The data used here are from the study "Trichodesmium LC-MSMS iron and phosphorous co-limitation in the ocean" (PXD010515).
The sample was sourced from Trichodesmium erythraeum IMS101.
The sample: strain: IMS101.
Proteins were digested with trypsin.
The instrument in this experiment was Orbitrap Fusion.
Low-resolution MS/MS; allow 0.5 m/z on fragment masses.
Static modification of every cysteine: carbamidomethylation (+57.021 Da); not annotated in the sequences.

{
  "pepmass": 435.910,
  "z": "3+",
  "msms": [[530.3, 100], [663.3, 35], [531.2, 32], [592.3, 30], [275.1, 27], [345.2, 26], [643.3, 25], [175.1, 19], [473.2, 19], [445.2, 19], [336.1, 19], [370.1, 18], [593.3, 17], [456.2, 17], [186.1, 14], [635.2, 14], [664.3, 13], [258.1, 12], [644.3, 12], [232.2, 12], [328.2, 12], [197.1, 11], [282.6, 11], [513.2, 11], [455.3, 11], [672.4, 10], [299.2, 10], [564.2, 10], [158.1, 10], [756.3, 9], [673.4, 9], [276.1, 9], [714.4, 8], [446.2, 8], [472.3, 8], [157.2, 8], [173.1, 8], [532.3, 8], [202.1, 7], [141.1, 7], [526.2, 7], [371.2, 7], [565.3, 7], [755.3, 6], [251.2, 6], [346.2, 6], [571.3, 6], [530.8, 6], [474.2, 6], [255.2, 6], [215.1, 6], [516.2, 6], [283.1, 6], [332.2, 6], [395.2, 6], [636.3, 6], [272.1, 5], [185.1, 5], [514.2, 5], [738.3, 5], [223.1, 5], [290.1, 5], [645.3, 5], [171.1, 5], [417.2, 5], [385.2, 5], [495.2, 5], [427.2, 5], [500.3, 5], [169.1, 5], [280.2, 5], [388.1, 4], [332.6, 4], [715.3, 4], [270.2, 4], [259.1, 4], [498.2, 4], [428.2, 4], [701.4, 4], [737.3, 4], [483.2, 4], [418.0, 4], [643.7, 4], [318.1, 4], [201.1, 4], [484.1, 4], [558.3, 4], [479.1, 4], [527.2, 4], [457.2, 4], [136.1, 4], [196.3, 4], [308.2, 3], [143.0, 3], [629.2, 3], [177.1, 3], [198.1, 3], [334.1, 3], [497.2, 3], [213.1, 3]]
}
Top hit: HHLGFALGQLGR [confident, 99%]
Mods: none | Elemental formula: C59H92N20O14 | Monoisotopic mass: 1304.7102 Da | Share of listed intensity explained: 44% | Backbone bonds with an ion: 10 of 11 | Protein: Tetratricopeptide TPR_2 (Tery_3239, Q10ZH0) | Species: Trichodesmium erythraeum | Stretches of unproven order: none
What each peak is: 530.3 = y5 | 663.3 = b6 | 592.3 = b5 | 275.1 = b2 | 345.2 = y3 | 643.3 = y6 | 175.1 = y1 | 473.2 = y4 | 445.2 = b4 | 370.1 = b3-H2O | 456.2 = y4-NH3 | 664.3 = b6 M+1 | 232.2 = y2 | 455.3 = y4-H2O | 564.2 = a5 | 158.1 = y1-NH3 | 714.4 = y7 | 474.2 = y4 M+1 | 388.1 = b3 | 715.3 = y7 M+1 | 457.2 = y4-NH3 M+1